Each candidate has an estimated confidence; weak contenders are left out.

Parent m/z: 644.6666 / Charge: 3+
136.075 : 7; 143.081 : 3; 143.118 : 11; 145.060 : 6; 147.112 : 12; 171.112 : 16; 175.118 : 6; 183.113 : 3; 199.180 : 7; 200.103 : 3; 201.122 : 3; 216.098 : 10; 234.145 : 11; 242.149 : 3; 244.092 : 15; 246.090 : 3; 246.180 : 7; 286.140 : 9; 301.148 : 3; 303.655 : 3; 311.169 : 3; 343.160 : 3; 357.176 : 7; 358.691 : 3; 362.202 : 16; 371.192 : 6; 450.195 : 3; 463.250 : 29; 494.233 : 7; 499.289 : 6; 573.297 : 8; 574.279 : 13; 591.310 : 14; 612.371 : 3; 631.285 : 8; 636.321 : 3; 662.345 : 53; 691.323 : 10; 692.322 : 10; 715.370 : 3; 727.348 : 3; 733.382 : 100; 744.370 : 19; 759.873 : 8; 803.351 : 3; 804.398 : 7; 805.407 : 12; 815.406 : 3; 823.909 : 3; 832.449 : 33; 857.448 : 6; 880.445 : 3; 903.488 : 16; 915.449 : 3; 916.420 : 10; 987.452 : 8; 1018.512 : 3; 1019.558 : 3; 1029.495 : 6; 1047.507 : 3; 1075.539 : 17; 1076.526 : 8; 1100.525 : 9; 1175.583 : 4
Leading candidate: MNKQELID(cam)AVAAQTGASK - 90%
PTMs: carbamidomethylation on D8; Chemical formula: C80H138N24O29S; Precursor error: -0.1 ppm; Intensity explained: 76%; Bond coverage: 13 of 17; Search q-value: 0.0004
Matched peaks: 147.112 -> y1; 234.145 -> y2; 362.202 -> y4; 463.250 -> y5; 591.310 -> y6; 662.345 -> y7; 733.382 -> y8; 832.449 -> y9; 903.488 -> y10; 1075.539 -> y11; 246.090 -> b2; 631.285 -> b5; 744.370 -> b6; 857.448 -> b7; 1029.495 -> b8; 1100.525 -> b9; 573.297 -> y6-18; 574.279 -> y6-17; 715.370 -> y8-18; 727.348 -> b6-17; 805.407 -> b15-18(2+); 143.081 -> internal AA; 143.118 -> internal AV-28; 171.112 -> internal AV; 200.103 -> internal AQ; 216.098 -> internal GAS; 242.149 -> internal AVA; 244.092 -> internal D(cam)A; 286.140 -> internal ID(cam); 301.148 -> internal AQT; 343.160 -> internal D(cam)AV; 357.176 -> internal ID(cam)A; 371.192 -> internal QEL; 499.289 -> internal KQEL

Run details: Taxon: Burkholderia sp. H5.7(2011). Sample conditions: strain: SRS-46; genome: SAMN08567954; material: cells; treatment: untreated (no uranium); dose: 0 µM uranium; time: 1 day; medium: 4 M medium with 0.04% yeast extract. Protein cleavage by trypsin. Source instrument: Q Exactive.